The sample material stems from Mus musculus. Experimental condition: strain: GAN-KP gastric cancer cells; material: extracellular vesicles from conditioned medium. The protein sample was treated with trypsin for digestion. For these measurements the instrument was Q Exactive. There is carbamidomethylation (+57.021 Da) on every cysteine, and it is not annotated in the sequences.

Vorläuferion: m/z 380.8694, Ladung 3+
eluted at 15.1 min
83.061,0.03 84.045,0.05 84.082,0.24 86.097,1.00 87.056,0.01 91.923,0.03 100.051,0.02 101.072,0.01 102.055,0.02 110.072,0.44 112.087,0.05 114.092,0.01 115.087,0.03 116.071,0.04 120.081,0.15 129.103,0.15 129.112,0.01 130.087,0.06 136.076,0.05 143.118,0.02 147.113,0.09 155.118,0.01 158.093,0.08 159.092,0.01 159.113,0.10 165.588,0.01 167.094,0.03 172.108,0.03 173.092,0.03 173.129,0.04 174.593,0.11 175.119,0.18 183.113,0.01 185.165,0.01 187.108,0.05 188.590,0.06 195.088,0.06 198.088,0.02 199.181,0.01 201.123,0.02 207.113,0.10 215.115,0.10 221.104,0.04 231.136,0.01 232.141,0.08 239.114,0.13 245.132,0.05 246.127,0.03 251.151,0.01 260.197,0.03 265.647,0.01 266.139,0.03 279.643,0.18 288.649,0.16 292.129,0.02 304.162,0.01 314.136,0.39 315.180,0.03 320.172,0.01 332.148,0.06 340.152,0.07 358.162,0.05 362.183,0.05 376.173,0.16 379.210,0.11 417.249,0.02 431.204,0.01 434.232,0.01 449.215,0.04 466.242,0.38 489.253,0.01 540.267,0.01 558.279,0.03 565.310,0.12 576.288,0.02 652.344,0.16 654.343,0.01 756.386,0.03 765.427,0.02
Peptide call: HTHLSVSFGR
Certainty: very strong
Share of listed intensity explained: 66% | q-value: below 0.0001 | Stretches of unproven order: H1-T2
Annotation:
86.097 → imm L/I
110.072 → imm H
112.087 → imm R-17
120.081 → imm F
158.093 → y1-17
159.113 → int(SV-28)
173.129 → int(LS-28)
175.119 → y1
183.113 → int(LS-18)
187.108 → int(SV)
188.590 → b3^2
201.123 → int(LS)
215.115 → y2-17
221.104 → b2-18
232.141 → y2
239.114 → b2
245.132 → b4^2
251.151 → int(HL)
279.643 → b5-18^2
288.649 → b5^2
292.129 → int(SFG)
358.162 → b3-18
362.183 → y3-17
376.173 → b3
379.210 → y3
449.215 → y4-17
466.242 → y4
489.253 → b4
558.279 → b5-18
565.310 → y5
576.288 → b5
652.344 → y6
765.427 → y7